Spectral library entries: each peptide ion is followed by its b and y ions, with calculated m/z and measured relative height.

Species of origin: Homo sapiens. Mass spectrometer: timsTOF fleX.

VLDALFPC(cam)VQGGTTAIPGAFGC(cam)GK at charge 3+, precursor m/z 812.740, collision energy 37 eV
590.295 Th, 319 <y12++>;
889.422 Th, 999 <y18++>;
906.450 Th, 791 <y9+>;
916.460 Th, 666 <b8+>;
962.956 Th, 652 <y19++>;
977.487 Th, 513 <y10+>;
1015.528 Th, 597 <b9+>;
1019.498 Th, 486 <y20++>;
1169.072 Th, 902 <y23++>

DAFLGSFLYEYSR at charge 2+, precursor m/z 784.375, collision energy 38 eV
717.320 Th, 76 <y5+>;
830.404 Th, 145 <y6+>;
851.430 Th, 155 <b8+>;
977.473 Th, 999 <y7+>;
1014.493 Th, 69 <b9+>;
1064.505 Th, 326 <y8+>;
1121.526 Th, 379 <y9+>;
1234.610 Th, 326 <y10+>

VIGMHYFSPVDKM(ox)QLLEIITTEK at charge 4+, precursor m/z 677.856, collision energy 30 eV
881.936 Th, 969 <b15++>;
887.487 Th, 363 <y15++>;
931.003 Th, 182 <y16++>;
935.444 Th, 999 <b8+>;
938.478 Th, 590 <b16++>;
946.546 Th, 984 <y8+>;
1003.000 Th, 741 <b17++>;
1004.537 Th, 166 <y17++>;
1086.069 Th, 818 <y18++>;
1131.566 Th, 590 <b10+>;
1187.688 Th, 469 <y10+>;
1248.629 Th, 166 <y21++>

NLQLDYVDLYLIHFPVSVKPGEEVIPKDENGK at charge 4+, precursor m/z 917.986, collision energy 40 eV
629.320 Th, 999 <y11++>;
657.830 Th, 483 <y12++>;
770.404 Th, 699 <y14++>;
961.515 Th, 716 <y18++>;
999.547 Th, 416 <y9+>;
1035.049 Th, 833 <y19++>;
1065.567 Th, 633 <b18++>;
1103.579 Th, 716 <y20++>;
1129.615 Th, 816 <b19++>;
1160.121 Th, 982 <y21++>;
1257.632 Th, 200 <y11+>

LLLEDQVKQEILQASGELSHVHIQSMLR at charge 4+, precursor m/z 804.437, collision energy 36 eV
712.388 Th, 575 <b6+>;
725.385 Th, 204 <y12++>;
753.896 Th, 348 <y13++>;
797.412 Th, 182 <y14++>;
811.456 Th, 371 <b7+>;
832.930 Th, 265 <y15++>;
884.477 Th, 212 <y7+>;
896.960 Th, 340 <y16++>;
939.551 Th, 340 <b8+>;
948.010 Th, 295 <b17++>;
953.502 Th, 999 <y17++>;
983.545 Th, 325 <y8+>;
1010.044 Th, 409 <y18++>;
1074.565 Th, 189 <y19++>;
1166.131 Th, 182 <b21++>;
1196.652 Th, 431 <b10+>;
1309.736 Th, 151 <b11+>

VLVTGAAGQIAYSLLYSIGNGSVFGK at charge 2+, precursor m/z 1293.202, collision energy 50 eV
910.536 Th, 612 <b10+>;
965.505 Th, 816 <y10+>;
981.573 Th, 999 <b11+>;
1128.568 Th, 469 <y11+>;
1144.636 Th, 999 <b12+>

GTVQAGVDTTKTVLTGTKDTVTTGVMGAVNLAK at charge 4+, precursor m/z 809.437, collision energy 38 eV
803.444 Th, 141 <y8+>;
829.405 Th, 408 <b9+>;
881.972 Th, 943 <y18++>;
902.513 Th, 408 <y9+>;
932.496 Th, 999 <y19++>;
937.497 Th, 295 <b19++>;
959.534 Th, 746 <y10+>;
988.021 Th, 859 <b20++>;
989.038 Th, 774 <y20++>;
1037.555 Th, 591 <b21++>;
1038.572 Th, 872 <y21++>;
1088.079 Th, 774 <b22++>;
1089.096 Th, 886 <y22++>;
1138.603 Th, 760 <b23++>;
1159.595 Th, 746 <b12+>;
1161.630 Th, 141 <y12+>;
1167.113 Th, 703 <b24++>;
1203.667 Th, 619 <y24++>

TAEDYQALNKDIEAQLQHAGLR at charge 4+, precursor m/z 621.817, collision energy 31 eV
708.284 Th, 770 <b6+>;
922.522 Th, 377 <y8+>;
953.019 Th, 328 <y17++>;
966.471 Th, 901 <b17++>;
993.559 Th, 999 <y9+>

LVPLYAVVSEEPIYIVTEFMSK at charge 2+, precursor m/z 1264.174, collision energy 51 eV
841.412 Th, 934 <y7+>;
855.534 Th, 999 <b8+>;
942.566 Th, 890 <b9+>;
954.496 Th, 825 <y8+>;
1071.609 Th, 999 <b10+>;
1200.651 Th, 586 <b11+>